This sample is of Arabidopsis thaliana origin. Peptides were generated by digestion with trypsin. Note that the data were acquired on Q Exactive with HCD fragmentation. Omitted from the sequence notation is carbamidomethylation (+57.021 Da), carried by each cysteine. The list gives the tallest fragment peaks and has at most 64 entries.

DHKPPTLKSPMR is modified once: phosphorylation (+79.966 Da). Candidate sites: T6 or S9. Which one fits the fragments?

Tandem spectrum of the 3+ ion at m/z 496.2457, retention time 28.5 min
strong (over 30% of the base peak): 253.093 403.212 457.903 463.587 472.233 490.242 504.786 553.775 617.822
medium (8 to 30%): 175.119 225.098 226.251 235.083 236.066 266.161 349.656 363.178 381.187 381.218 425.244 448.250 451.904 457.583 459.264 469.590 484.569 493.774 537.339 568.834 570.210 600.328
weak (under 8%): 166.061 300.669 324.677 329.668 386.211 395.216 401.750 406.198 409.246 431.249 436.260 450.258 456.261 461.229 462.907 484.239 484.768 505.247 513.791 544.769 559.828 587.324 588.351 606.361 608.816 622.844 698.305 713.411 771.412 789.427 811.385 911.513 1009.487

The modification resides on S9; written in full, DHKPPTLKS(+79.97)PMR. Evidence: y5++ at 349.656, b8++ at 459.264 and y4 at 570.210. Fits S9. Does not fit T6.

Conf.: 99%
Fragment annotation:
- b2, 253.093
- p-H2O+++, 490.242
- y9++, 553.775
- y11+++, 457.903
- p-H3PO4+++, 463.587
- y3, 403.212
- y9-H3PO4++, 504.786
- y10++, 617.822
- y4-H3PO4, 472.233
- y10-H3PO4++, 568.834
- a2, 225.098
- y1, 175.119
- b3, 381.187
- y5++, 349.656
- y5-H3PO4, 600.328
- b9-H3PO4++, 493.774
- y4, 570.210
- b8++, 459.264
- b3-H2O, 363.178
- int PPTLK, 537.339
- int HK, 266.161
- b2-H2O, 235.083
- b6-H2O++, 329.668
- b7, 789.427
- y8-H3PO4++, 456.261
- y8++, 505.247
- y5, 698.305
- y8, 1009.487
- y6-H3PO4, 713.411
- y8-H3PO4, 911.513
- int PPTL, 409.246
- y9-H2O++, 544.769
- b7-H2O++, 386.211
- y6, 811.385
- y6++, 406.198
- b8-H2O++, 450.258
- y10-H2O++, 608.816
- b7++, 395.216
- y5-H3PO4++, 300.669
- b7-H2O, 771.412